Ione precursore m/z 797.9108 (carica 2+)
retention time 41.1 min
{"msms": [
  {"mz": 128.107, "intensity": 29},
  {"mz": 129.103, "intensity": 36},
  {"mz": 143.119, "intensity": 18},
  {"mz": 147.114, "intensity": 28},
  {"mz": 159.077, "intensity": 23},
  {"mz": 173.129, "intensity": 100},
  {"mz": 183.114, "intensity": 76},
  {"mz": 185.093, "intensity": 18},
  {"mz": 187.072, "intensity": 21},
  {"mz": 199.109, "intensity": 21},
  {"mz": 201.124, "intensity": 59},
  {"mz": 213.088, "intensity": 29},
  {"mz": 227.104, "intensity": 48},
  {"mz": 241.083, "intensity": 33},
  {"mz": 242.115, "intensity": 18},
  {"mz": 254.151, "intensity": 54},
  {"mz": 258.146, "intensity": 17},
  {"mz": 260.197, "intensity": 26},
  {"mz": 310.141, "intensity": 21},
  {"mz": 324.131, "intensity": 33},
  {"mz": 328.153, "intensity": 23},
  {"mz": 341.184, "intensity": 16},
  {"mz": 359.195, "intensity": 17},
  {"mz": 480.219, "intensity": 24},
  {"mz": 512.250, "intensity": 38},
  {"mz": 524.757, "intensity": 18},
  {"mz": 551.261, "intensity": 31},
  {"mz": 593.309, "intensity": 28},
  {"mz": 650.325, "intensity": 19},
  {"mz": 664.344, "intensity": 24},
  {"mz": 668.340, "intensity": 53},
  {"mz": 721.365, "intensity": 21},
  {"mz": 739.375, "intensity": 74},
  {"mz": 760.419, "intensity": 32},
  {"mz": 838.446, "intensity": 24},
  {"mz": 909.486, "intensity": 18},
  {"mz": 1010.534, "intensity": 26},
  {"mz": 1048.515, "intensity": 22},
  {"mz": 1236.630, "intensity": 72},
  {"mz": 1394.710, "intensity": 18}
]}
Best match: VTASPETAVAGVGHELG
Conf.: 99%
Formula: C68H111N19O25 | Protein: Ubiquitin carboxyl-terminal hydrolase MINDY-2 (MINDY2, Q8NBR6) | Residues: 108-124 | Species: Homo sapiens
Interpreted peaks: 512.250 = y5, 668.340 = y7 +GV, 739.375 = y8 +A, 838.446 = y9 +V, 909.486 = y10 +A, 1010.534 = y11 +T, 1236.630 = y13 +PE, 1394.710 = y15 +AS, 201.124 = b2 +VT, 359.195 = b4 +AS, 593.309 = y6-H2O, 650.325 = y7-H2O, 721.365 = y8-H2O, 183.114 = b2-H2O, 254.151 = b3-H2O, 341.184 = b4-H2O, 173.129 = a2, 159.077 = int(AS), 185.093 = int(SP), 199.109 = int(PE-CO), 227.104 = int(PE), 310.141 = int(PET-H2O), 324.131 = int(GHE), 328.153 = int(PET)

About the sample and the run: Sampled organism(s): Homo sapiens. Fragmentation = HCD.